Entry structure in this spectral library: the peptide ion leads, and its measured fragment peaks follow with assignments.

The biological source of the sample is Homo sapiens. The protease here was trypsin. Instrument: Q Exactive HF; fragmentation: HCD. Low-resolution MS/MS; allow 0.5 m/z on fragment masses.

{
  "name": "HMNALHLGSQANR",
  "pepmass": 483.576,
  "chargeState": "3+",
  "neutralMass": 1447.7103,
  "productMz": [884.35,883.48,882.42,747.32,746.35,745.39,744.51,704.35,681.38,680.37,676.34,656.42,646.31,645.40,633.34,632.33,615.29,614.36,583.14,582.32,581.33,575.35,568.17,567.22,550.23,549.25,545.39,540.28,539.26,522.31,521.33,488.24,480.10,474.90,471.21,466.23,465.25,455.11,454.08,452.23,451.23,441.79,440.48,438.19,437.17,436.22,430.16,426.23,420.17,419.12,410.02,408.14,407.14,383.26,368.25,366.26,365.17,360.21,354.91,353.91,353.12,352.44,344.14,343.23,341.22,339.20,338.42,337.11,330.49,323.44,320.21,317.22,299.22,296.19,294.24,273.10,272.19,269.11,255.07,251.15,249.18,246.14,241.12,239.08,234.29,223.17,221.09,219.15,194.11,193.07,186.26,175.12,159.08,158.02,155.03,147.11,136.19,130.20,129.21,120.19],
  "intensity": [5,10,19,6,21,63,6,9,5,7,6,5,7,8,26,100,7,4,4,8,8,15,17,62,6,4,5,7,27,5,4,5,4,14,5,10,4,9,46,4,7,19,5,6,5,10,4,6,6,4,6,6,6,9,5,4,9,7,5,4,13,28,6,6,6,8,20,4,6,5,5,11,5,4,8,5,6,23,6,17,5,8,6,4,6,10,11,5,9,53,7,17,4,6,6,6,18,8,12,4],
  "label": ["","y8 M+1","y8","","y7 M+1","y7","","b6","","","","","","","y6 M+1","y6","","","","","","y5","b5 M+1","b5","b5-17","b5-18","","","a5","","","y4","","","","","","b4 M+1","b4","","","y8^2","","","","b4-18","","","","","","","","b3","","","b3-18","y3","","","b6^2","","","","","","","","","","","","","","","","","b2","","b2-18","","","a2","","","","","","","","","y1","","","","","","","",""]
}
Conf.: 0.99

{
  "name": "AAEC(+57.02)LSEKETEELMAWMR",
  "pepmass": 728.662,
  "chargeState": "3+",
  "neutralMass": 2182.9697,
  "productMz": [1423.67,1377.50,1296.51,1295.50,1277.56,1248.54,1167.57,1166.45,1119.51,1106.46,1088.32,1066.43,1065.42,1048.50,1018.39,957.07,946.45,937.42,936.43,918.46,858.30,833.38,820.37,808.37,807.40,761.47,747.41,712.27,711.23,710.23,704.20,695.27,694.31,617.35,599.43,587.26,575.23,564.24,563.24,557.23,546.33,545.18,500.32,493.16,492.21,490.18,480.27,475.20,474.25,472.29,470.28,458.20,457.20,456.19,454.24,432.15,403.10,389.16,387.21,385.13,383.16,369.18,361.06,360.14,359.18,357.21,345.11,343.12,342.15,341.16,340.16,312.16,306.23,290.14,289.19,274.19,272.18,259.05,258.07,246.11,245.10,244.09,241.08,240.18,231.12,217.19,213.15,203.07,201.12,199.20,195.08,185.12,183.23,175.08,169.19,159.10,143.08,133.17,130.05,129.11],
  "intensity": [9,8,13,35,11,7,11,41,5,5,5,8,22,5,10,7,6,13,39,5,5,9,6,11,47,5,5,10,5,6,6,21,100,10,7,5,5,14,78,6,7,10,6,7,32,5,6,11,14,9,6,9,5,8,7,8,6,10,6,10,5,5,13,6,5,5,10,7,7,11,5,7,12,19,20,11,22,6,12,14,5,7,6,14,8,10,8,5,12,7,5,5,6,28,6,15,32,10,5,36],
  "label": ["y11","b12","y10 M+1","y10","y10-18","b11","y9 M+1","y9","b10","","","y8 M+1","y8","","b9","y15^2","","y7 M+1","y7","y7-18","","","y13^2","y6 M+1","y6","","","y11^2","","","","y5 M+1","y5","","","","","y4 M+1","y4","","","b5","","y3 M+1","y3","","","","y3-18","","","","","","","b4","","","","","","","","","","","","","","","","","y2","","y2-17","","b3","","","","","a3","","","","","","","","","","","","y1","","imm(W)","b2","","",""]
}
Conf.: 0.99

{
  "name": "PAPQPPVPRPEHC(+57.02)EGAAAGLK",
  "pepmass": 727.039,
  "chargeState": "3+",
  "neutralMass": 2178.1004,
  "productMz": [1156.51,1104.74,1103.68,1006.65,1005.92,967.42,966.48,948.58,893.73,885.55,884.63,866.48,865.54,849.38,848.29,845.88,845.04,820.67,806.50,785.42,784.43,763.87,747.65,746.90,735.43,717.94,717.33,716.44,715.33,710.31,709.29,708.27,705.37,699.88,697.27,696.56,695.22,694.45,693.44,685.80,666.32,665.24,664.39,663.26,662.31,651.34,650.46,648.32,639.49,628.69,624.29,620.22,615.90,600.37,598.46,597.52,596.17,587.42,570.40,563.44,553.41,552.27,543.47,535.40,530.44,517.33,515.29,514.13,459.32,446.26,441.41,439.26,394.21,388.24,387.29,366.25,343.16,342.26,340.12,317.36,315.22,294.23,283.23,266.20,263.18,244.12,235.12,226.14,209.15,204.12,198.20,195.18,186.11,175.09,169.04,147.05,141.20,136.16,130.13,129.18],
  "intensity": [4,5,4,5,5,5,10,5,100,5,11,4,6,5,10,6,39,11,6,7,8,21,5,17,10,16,5,5,5,6,16,6,6,17,4,5,6,14,4,8,6,6,15,16,26,5,8,9,6,10,5,5,5,7,4,4,25,6,5,4,6,9,6,5,4,7,5,5,7,5,4,11,6,9,4,4,4,5,10,8,4,7,4,4,5,4,10,35,4,6,13,4,10,13,19,11,9,12,6,9],
  "label": ["","","","","","","","","y17^2","","y17-18^2","","","","","","y16^2","","","","b8","","","y14^2","","","","","","","","","","","","","","","","","","","","","","","","","","","","","","","","","y17^3","y7","","","","","","","y6","","","","y5","","","","b4","y4","","","","","","y3","","","","b3","","","","","","","","","","","b2","y1","a2","","","y1-18"]
}
Conf.: 0.98